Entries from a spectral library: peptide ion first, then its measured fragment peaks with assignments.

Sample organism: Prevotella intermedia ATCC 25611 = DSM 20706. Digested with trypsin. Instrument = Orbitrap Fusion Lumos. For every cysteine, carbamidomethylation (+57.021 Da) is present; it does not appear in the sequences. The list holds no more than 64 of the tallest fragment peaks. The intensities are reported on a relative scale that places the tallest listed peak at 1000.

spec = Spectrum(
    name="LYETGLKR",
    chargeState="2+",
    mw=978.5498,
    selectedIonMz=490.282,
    ions=[
    (84.080,28,"immonium K-NH3"),
    (86.096,400,"immonium L/I"),
    (110.071,13),
    (129.102,115),
    (136.075,582,"immonium Y"),
    (147.112,14),
    (175.119,171,"y(1)"),
    (185.091,12),
    (185.165,11),
    (202.082,23),
    (213.086,11),
    (242.186,11,"LK internal"),
    (249.160,759,"a(2)"),
    (265.118,48,"YE-CO internal"),
    (277.155,203,"b(2)"),
    (278.681,18,"y(5)-H2O++"),
    (286.188,16,"y(2)-NH3"),
    (287.687,56,"y(5)++"),
    (293.113,59,"YE internal"),
    (303.213,34,"y(2)"),
    (334.198,23),
    (343.203,102,"y(6)-H2O++"),
    (352.208,78,"y(6)++"),
    (390.224,53),
    (394.161,15,"YET internal"),
    (406.197,20,"b(3)"),
    (415.730,20),
    (416.298,29,"y(3)"),
    (424.735,46,"y(7)-H2O++"),
    (433.740,234,"y(7)++"),
    (473.319,167,"y(4)"),
    (481.277,16,"p-H2O++"),
    (554.330,14),
    (556.359,14,"y(5)-H2O"),
    (557.341,27,"y(5)-NH3"),
    (574.367,513,"y(5)"),
    (625.366,11),
    (668.369,20),
    (682.389,34),
    (685.398,125,"y(6)-H2O"),
    (703.409,1000,"y(6)"),
    (779.441,38),
    (848.459,23,"y(7)-H2O"),
    (849.454,23,"y(7)-NH3"),
    (866.472,327,"y(7)")
]
)
Probability correct: 0.99